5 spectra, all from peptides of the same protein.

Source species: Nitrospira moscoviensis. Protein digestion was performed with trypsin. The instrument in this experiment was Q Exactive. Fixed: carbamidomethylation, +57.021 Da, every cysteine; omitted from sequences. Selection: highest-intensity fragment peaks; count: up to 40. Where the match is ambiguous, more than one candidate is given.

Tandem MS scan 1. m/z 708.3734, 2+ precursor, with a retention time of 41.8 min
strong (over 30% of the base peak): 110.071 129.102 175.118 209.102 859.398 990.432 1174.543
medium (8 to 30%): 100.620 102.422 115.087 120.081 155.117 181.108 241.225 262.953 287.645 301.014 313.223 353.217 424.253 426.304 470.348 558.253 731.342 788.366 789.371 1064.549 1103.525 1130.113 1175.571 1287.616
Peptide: KLAIMAGPCAVER 99%
Ions assigned: 175.118 y1, 731.342 y6, 788.366 y7, 859.398 y8, 990.432 y9, 1103.525 y10, 1174.543 y11, 313.223 b3, 426.304 b4

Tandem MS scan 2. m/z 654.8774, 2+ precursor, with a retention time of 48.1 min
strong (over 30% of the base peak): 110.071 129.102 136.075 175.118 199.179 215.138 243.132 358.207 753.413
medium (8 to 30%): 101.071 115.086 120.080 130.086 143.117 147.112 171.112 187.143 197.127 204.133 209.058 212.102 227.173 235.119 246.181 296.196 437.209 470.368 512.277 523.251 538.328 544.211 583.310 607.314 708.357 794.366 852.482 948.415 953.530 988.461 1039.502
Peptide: LELTVGIAHEVK 99%
Ions assigned: 147.112 y1, 246.181 y2, 512.277 y4, 583.310 y5, 753.413 y7, 852.482 y8, 953.530 y9, 243.132 b2, 129.102 y1-18, 130.086 y1-17, 538.328 b5-18, 215.138 a2, 437.209 internal AHEV, 110.071 Imm-H

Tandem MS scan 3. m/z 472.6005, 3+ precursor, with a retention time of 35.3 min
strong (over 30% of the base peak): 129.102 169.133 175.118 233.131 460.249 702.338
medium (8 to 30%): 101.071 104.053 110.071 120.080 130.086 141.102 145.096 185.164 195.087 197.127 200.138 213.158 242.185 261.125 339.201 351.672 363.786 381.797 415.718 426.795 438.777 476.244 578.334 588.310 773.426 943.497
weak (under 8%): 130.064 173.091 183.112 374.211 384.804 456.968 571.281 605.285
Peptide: M(ox)IIVLKPEATER 99%
Ions assigned: 175.118 y1, 476.244 y4, 605.285 y5, 702.338 y6, 351.672 y6(2+), 415.718 y7(2+), 578.334 y10(2+), 261.125 b2, 374.211 b3, 197.127 b2-64, 233.131 a2, 104.053 Imm-M

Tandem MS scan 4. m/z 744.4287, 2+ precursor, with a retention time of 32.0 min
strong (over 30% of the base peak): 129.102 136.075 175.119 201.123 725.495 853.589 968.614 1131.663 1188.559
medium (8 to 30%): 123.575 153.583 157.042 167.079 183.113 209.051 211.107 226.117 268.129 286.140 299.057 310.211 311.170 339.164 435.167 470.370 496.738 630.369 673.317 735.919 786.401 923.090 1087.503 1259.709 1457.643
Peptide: EVGAYDKPVLLKR 99%
Ions assigned: 175.119 y1, 725.495 y6, 853.589 y7, 968.614 y8, 630.369 y11(2+), 286.140 b3, 211.107 b2-18, 268.129 b3-18, 339.164 b4-18, 201.123 a2, 310.211 internal PVL, 136.075 Imm-Y

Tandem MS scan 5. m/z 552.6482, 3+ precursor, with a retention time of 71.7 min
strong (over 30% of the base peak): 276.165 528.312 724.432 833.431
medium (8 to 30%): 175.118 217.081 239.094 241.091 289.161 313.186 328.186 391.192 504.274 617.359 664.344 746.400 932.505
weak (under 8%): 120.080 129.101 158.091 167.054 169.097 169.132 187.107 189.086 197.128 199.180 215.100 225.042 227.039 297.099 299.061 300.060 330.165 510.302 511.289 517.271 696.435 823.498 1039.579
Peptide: KQTGLPVVSEILDTR 99%
Ions assigned: 175.118 y1, 276.165 y2, 391.192 y3, 504.274 y4, 617.359 y5, 746.400 y6, 833.431 y7, 932.505 y8, 528.312 b5, 313.186 b6(2+), 724.432 b7, 823.498 b8, 1039.579 b10, 158.091 y1-17, 120.080 b2-18(2+), 510.302 b5-18, 511.289 b5-17, 696.435 a7, 169.097 internal VS-18, 169.132 internal PV-28, 187.107 internal VS, 189.086 internal SE-28, 197.128 internal PV, 217.081 internal SE, 330.165 internal SEI

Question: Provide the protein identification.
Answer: Phospho-2-dehydro-3-deoxyheptonate aldolase (aroF, A0A0K2G860).

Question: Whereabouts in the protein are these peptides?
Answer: MIIVLKPEATER (1-12), KLAIMAGPCAVER (94-106), LELTVGIAHEVK (107-118), KQTGLPVVSEILDTR (155-169), EVGAYDKPVLLKR (196-208).

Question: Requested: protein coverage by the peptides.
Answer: 65 out of 337 residues (19%).